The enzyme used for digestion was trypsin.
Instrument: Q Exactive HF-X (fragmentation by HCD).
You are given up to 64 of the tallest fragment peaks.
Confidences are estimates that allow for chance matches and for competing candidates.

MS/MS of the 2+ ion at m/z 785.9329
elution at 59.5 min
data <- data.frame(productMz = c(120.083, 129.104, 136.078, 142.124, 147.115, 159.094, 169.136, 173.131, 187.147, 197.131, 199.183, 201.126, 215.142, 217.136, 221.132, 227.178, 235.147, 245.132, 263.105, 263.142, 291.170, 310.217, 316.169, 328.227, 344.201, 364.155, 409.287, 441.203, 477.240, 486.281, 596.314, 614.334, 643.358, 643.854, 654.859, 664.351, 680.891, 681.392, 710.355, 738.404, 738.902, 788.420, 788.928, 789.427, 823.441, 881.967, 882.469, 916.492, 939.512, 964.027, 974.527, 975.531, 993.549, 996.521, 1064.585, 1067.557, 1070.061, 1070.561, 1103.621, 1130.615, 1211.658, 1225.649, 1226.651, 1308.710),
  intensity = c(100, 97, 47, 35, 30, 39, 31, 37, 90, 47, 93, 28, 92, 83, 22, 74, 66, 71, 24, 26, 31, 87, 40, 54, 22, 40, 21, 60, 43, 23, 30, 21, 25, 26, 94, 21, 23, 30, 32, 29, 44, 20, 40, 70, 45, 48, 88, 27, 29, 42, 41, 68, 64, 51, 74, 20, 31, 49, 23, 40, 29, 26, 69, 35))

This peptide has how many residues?
Its length is 14 residues.

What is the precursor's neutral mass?
1569.851 Da [(m/z − 1.00728) × 2].

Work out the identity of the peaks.
147.115 y1
596.314 y5
710.355 y6
823.441 y7
993.549 y9
1064.585 y10
1211.658 y11
1308.710 y12
654.859 y12^2
263.142 b2
129.104 y1-H2O
344.201 y3-H2O
245.132 b2-H2O
235.147 a2
316.169 int(PFA)
120.083 imm(F)
136.078 imm(Y)

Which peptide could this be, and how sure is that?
{"VYPFAGLLNYANTK": "probable"}

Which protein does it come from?
protein acetyllysine N-acetyltransferase (KII88_02725, A0AB35FYM8, Leuconostoc gelidum), residues 188 to 201 (other genes whose proteins hold it: 1).

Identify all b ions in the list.
b2.

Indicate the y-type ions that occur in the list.
y1, y5, y6, y7, y9, y10, y11 and y12.

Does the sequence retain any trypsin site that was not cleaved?
None present.